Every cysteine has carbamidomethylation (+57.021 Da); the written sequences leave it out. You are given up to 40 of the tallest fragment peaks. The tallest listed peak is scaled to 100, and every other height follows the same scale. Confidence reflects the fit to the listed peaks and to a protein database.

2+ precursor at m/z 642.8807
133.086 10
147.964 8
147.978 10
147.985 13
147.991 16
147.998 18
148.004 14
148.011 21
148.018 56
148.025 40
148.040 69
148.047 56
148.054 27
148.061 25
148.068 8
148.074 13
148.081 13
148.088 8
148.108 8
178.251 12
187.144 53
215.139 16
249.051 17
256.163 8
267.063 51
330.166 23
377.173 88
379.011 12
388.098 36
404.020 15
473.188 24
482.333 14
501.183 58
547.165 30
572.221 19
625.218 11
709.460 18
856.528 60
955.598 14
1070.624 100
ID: TLDVFNIILAR[Label:13C(6)15N(4)], 0.99
Modified residues: a heavy SILAC label on R11
Monoisotopic mass: 1283.7477 Da
Error: -0.7 ppm
Explained intensity: 27%
Bond coverage: 6 of 10
Order taken from the database: T1-L2, N6-I7, A10-R11
Annotation:
m/z 187.14: a2
m/z 215.14: b2
m/z 256.16: y2
m/z 330.17: b3
m/z 482.33: y4
m/z 709.46: y6
m/z 856.53: y7
m/z 955.60: y8
m/z 1070.62: y9

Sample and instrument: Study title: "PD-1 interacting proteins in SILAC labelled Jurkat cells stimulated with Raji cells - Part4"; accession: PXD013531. Organism(s): Homo sapiens. Sample conditions: strain: Jurkat T cells with heavy-labelled Raji B cells; material: PD-1-OST affinity-purified complexes from cell lysate; extract: Strep-Tactin affinity purification. The peptides result from digestion with trypsin. The instrument was Orbitrap Fusion Lumos. Multiply charged fragments may be listed at their singly charged m/z, since the data were charge-deconvoluted.